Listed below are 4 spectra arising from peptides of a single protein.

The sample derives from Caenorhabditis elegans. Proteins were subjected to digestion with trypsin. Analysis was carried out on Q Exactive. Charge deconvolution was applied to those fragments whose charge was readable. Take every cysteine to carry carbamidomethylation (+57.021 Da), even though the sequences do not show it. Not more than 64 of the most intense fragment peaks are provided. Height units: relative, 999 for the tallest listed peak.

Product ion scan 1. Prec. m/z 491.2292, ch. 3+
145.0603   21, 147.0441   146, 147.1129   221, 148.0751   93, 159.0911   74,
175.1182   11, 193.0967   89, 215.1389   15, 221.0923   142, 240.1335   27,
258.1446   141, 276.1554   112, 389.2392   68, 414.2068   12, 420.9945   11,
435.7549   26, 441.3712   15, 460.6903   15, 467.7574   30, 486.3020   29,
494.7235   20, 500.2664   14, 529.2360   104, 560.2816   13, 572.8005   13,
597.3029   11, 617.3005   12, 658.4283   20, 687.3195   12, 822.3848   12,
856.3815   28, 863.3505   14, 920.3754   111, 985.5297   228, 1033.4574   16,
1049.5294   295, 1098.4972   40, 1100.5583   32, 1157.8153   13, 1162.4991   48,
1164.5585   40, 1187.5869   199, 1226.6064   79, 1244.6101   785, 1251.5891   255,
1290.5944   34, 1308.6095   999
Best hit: YGSDDRLM[Oxidation]ELEK (secure, 99%)
Identified fragments: 147.1129 [y1], 276.1554 [y2], 389.2392 [y3], 467.7574 [y7^2], 1049.5294 [y8], 1164.5585 [y9], 1251.5891 [y10], 1308.6095 [y11], 221.0923 [b2], 258.1446 [y2-H2O], 500.2664 [y4-H2O], 435.7549 [y7-CH4SO^2], 985.5297 [y8-CH4SO], 1100.5583 [y9-CH4SO], 1187.5869 [y10-CH4SO], 1244.6101 [y11-CH4SO], 1290.5944 [y11-H2O], 193.0967 [a2], 145.0603 [int GS]

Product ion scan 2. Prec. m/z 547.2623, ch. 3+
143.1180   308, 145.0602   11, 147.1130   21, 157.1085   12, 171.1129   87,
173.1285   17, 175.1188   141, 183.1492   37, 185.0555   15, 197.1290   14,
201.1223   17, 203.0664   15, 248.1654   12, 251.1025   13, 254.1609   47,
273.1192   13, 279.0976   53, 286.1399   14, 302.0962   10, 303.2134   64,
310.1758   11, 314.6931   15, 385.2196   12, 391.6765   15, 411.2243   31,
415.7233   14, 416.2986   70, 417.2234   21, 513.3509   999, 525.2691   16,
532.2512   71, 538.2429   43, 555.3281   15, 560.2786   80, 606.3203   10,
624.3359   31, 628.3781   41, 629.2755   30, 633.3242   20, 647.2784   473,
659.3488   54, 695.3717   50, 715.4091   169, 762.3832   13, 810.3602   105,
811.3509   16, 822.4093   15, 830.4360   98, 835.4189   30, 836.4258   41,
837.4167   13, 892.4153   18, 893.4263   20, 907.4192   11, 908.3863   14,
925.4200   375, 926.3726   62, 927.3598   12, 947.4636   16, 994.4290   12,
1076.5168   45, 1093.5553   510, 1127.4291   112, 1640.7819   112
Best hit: RPYDDYDSDPIKR (secure, 99%)
Identified fragments: 175.1188 [y1], 303.2134 [y2], 416.2986 [y3], 513.3509 [y4], 628.3781 [y5], 314.6931 [y5^2], 715.4091 [y6], 830.4360 [y7], 415.7233 [y7^2], 254.1609 [b2], 417.2234 [b3], 532.2512 [b4], 647.2784 [b5], 1127.4291 [b9], 157.1085 [y1-H2O], 185.0555 [int DS-H2O], 203.0664 [int DS], 251.1025 [int YD-CO], 279.0976 [int YD]

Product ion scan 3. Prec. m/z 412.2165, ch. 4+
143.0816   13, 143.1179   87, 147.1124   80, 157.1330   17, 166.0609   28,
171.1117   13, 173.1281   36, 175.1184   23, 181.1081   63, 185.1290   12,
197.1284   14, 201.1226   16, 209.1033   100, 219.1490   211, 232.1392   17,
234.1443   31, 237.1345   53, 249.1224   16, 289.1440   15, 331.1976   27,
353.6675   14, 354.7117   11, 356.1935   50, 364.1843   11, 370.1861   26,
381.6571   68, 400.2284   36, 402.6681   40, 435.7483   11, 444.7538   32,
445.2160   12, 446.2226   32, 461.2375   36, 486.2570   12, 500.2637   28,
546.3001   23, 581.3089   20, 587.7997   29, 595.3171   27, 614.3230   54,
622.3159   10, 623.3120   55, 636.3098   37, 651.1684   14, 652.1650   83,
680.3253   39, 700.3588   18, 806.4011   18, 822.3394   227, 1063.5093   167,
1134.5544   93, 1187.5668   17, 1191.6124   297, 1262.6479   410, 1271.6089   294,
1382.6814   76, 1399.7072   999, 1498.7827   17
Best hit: FVHAPRDEVERYK (secure, 99%)
Identified fragments: 147.1124 [y1], 595.3171 [y4], 1191.6124 [y9], 1262.6479 [y10], 1399.7072 [y11], 700.3588 [y11^2], 1498.7827 [y12], 500.2637 [y12^3], 446.2226 [b11^3], 587.7997 [y9-NH3^2], 623.3120 [y10-NH3^2], 1382.6814 [y11-NH3], 806.4011 [b7-NH3], 219.1490 [a2], 181.1081 [int HA-CO], 209.1033 [int HA], 237.1345 [int VH]

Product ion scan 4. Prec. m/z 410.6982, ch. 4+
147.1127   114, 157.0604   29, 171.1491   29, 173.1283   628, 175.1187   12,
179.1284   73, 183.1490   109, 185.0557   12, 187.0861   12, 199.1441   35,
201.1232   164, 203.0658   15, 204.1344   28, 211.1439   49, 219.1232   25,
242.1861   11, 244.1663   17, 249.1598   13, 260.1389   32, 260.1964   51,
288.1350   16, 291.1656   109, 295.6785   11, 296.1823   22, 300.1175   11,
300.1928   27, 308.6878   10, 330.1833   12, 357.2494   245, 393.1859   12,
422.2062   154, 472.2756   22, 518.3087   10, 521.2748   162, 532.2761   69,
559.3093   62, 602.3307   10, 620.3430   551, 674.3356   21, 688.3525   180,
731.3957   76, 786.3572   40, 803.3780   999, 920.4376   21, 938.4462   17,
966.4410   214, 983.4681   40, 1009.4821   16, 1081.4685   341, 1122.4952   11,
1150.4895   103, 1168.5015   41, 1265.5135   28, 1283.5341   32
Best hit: RRPYDDYDSDPIK (secure, 99%)
Identified fragments: 147.1127 [y1], 260.1964 [y2], 357.2494 [y3], 179.1284 [y3^2], 472.2756 [y4], 559.3093 [y5], 674.3356 [y6], 688.3525 [b5], 803.3780 [b6], 966.4410 [b7], 1081.4685 [b8], 1168.5015 [b9], 1283.5341 [b10], 242.1861 [y2-H2O], 296.1823 [b2-NH3], 786.3572 [b6-NH3], 393.1859 [b6-H2O^2], 1150.4895 [b9-H2O], 1265.5135 [b10-H2O], 938.4462 [a7], 183.1490 [int PI-CO], 185.0557 [int DS-H2O], 203.0658 [int DS], 211.1439 [int PI], 300.1175 [int SDP]

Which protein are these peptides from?
C3H1-type domain-containing protein (CELE_Y53G8AR.9, Q9N3F7).

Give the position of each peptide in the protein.
FVHAPRDEVERYK (107-119), RRPYDDYDSDPIK (224-236), RPYDDYDSDPIKR (225-237), YGSDDRLMELEK (240-251).

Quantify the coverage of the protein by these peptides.
39 of the 315 residues, or 12%.